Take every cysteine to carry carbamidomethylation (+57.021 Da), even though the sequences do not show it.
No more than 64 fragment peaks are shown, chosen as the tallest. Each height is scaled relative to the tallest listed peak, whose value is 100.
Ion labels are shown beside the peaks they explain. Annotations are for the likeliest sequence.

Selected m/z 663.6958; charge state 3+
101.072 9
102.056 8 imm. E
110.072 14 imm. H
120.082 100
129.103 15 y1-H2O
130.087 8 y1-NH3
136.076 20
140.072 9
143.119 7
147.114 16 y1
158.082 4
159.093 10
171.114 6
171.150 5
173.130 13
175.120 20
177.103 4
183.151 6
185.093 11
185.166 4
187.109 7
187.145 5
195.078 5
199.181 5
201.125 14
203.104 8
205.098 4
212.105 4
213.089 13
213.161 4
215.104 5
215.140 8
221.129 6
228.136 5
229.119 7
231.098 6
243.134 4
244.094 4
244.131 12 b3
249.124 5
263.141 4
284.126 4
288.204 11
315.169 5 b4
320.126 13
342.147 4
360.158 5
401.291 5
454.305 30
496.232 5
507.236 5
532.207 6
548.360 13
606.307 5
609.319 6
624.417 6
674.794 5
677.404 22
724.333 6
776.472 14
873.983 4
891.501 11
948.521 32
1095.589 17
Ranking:
  SGVAVEIIHHLDDTLLEK 60%
  something unlisted 40%
Observed mass: 1988.066 Da

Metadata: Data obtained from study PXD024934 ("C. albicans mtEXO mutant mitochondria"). Derived from Candida albicans. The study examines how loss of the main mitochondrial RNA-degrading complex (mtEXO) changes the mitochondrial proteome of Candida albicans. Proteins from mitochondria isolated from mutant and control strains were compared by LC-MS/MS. Sample details: material: isolated mitochondria; extract: FASP trypsin digest. The sample was digested using trypsin. Fragmentation by HCD; spectra measured on LTQ Orbitrap Elite.